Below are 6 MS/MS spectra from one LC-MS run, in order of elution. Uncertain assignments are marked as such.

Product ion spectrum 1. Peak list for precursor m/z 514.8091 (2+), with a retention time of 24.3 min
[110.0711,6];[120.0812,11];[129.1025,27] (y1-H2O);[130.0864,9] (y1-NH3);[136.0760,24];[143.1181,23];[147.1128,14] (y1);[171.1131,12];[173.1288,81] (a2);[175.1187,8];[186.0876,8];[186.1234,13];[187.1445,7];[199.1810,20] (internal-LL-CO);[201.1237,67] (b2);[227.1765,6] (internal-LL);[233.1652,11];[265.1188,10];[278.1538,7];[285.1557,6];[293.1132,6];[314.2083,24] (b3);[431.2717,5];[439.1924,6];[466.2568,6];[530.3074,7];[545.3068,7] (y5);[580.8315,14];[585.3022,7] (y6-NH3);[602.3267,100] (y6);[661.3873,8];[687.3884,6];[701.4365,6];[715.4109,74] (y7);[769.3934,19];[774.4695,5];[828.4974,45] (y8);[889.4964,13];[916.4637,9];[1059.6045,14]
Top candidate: SLLIGNGNLK - 95%
Matched intensity: 64%
Cleavages seen: 5 of 9
Source protein: Uncharacterized protein (MMP0664, Q6LZG4)
Probably co-isolated: VANVTGLDISKDAIK [z=3] - b2 171.1131, b3 285.1557, y6 661.3873, y7 774.4695, y8 889.4964, y10 1059.6045

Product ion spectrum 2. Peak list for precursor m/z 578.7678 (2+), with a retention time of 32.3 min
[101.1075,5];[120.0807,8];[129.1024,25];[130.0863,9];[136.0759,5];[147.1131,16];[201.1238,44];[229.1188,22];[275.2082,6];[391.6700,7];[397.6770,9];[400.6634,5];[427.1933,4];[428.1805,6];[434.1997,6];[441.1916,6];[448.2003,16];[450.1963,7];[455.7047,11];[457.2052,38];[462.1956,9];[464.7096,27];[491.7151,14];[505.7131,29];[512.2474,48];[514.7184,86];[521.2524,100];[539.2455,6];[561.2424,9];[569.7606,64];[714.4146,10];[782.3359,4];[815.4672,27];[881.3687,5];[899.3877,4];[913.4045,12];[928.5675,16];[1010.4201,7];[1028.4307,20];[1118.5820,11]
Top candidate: none found

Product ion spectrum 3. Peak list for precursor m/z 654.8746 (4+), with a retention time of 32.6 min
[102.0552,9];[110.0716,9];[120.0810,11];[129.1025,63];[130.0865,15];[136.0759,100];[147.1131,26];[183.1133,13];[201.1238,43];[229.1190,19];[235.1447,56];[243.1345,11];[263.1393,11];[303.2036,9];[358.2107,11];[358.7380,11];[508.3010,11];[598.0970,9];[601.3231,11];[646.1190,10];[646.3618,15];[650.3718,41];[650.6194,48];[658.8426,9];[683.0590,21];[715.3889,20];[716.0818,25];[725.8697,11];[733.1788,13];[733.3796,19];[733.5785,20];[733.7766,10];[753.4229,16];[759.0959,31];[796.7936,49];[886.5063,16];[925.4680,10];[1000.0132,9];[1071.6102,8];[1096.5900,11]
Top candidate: no confident match

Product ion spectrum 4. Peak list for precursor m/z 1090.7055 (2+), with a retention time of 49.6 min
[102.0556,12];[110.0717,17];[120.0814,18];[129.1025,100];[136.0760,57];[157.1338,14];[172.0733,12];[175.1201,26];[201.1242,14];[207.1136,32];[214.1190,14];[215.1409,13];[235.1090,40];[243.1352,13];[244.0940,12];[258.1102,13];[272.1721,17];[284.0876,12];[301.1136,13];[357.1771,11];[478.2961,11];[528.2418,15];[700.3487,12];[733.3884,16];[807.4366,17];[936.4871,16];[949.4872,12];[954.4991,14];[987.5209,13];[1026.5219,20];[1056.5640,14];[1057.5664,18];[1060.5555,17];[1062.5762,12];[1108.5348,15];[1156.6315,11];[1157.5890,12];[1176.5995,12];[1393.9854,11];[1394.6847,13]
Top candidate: unassigned

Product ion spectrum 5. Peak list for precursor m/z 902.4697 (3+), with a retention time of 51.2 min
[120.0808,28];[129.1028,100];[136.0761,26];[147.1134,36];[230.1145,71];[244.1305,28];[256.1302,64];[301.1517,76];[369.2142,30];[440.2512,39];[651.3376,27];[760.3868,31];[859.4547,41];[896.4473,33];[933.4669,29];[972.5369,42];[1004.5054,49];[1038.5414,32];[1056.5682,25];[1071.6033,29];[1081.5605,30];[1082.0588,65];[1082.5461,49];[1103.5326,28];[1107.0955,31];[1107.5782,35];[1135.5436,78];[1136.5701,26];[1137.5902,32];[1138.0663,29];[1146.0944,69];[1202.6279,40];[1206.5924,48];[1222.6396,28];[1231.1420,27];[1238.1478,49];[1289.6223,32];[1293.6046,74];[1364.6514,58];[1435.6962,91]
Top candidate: unidentified

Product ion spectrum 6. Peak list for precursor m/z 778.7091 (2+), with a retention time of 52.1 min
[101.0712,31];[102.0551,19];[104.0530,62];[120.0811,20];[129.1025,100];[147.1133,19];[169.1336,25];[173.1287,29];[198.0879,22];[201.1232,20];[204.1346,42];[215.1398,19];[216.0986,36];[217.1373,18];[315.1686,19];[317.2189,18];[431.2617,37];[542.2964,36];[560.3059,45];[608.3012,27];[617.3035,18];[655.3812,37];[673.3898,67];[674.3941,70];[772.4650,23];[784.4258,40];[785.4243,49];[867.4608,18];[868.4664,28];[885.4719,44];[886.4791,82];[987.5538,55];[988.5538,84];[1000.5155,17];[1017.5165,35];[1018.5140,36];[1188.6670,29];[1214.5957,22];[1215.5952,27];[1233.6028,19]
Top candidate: no confident match
Part of the spectrum fits: KVENAIETMQSITNVIENLGK [z=3] - y1 147.1133, y2 204.1346, y3 317.2189, y4 431.2617, b5 542.2964, y5 560.3059, b6 655.3812, y6 673.3898, b8 885.4719, y9 987.5538

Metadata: The study's record names Nitratidesulfovibrio vulgaris str. Hildenborough and Methanococcus maripaludis S2. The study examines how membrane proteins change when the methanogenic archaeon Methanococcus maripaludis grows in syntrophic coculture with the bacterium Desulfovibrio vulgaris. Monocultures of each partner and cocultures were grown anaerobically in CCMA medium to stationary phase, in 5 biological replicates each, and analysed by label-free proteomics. Recorded for this sample: treatment: monoculture; material: whole cells; medium: CCMA medium, anaerobic, 37 °C; time: stationary phase. Proteins were proteolysed with trypsin. Spectra from Orbitrap Exploris 480, fragmentation method HCD.